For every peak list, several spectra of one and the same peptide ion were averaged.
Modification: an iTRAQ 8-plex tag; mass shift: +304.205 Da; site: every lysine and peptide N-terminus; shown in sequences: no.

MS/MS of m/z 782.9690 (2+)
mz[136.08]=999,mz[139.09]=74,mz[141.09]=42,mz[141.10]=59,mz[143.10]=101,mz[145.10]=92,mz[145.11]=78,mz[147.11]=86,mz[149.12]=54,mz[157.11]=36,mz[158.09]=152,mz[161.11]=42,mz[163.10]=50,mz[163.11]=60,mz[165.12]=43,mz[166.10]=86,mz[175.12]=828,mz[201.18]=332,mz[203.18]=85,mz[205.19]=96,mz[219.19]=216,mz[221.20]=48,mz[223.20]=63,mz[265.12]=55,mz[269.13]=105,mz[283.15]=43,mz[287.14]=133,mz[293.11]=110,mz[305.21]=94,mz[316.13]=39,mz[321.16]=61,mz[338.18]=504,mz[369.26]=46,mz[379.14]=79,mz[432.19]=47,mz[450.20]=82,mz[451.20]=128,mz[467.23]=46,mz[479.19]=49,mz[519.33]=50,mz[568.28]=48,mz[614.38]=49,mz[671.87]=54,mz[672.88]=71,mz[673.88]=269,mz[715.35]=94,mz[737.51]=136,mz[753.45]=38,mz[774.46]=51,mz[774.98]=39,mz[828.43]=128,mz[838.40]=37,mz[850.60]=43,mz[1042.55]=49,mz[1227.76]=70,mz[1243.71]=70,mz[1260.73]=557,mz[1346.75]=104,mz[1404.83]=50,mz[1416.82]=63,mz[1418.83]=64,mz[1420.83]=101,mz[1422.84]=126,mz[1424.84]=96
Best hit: KIFTEYR
How sure: almost certain, 99%
Modifications: only the fixed ones; Monoisotopic mass: 1563.9234 Da; Taxon: Escherichia coli; Stretches of unproven order: none
Ions assigned: 136.08 (imm. Y); 157.11 (y1-H2O+); 158.09 (y1-NH3+); 175.12 (y1+); 265.12 (int(EY-CO)); 293.11 (int(EY)); 305.21 (cleaved tag); 321.16 (y2-NH3+); 338.18 (y2+); 450.20 (y3-NH3+); 467.23 (y3+); 568.28 (y4+); 614.38 (b5++); 715.35 (y5+); 737.51 (b1+); 774.46 (parent-NH3++); 828.43 (y6+); 850.60 (b2+); 1227.76 (b5+)

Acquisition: The specimen is from Escherichia coli. Precursors were fragmented using HCD.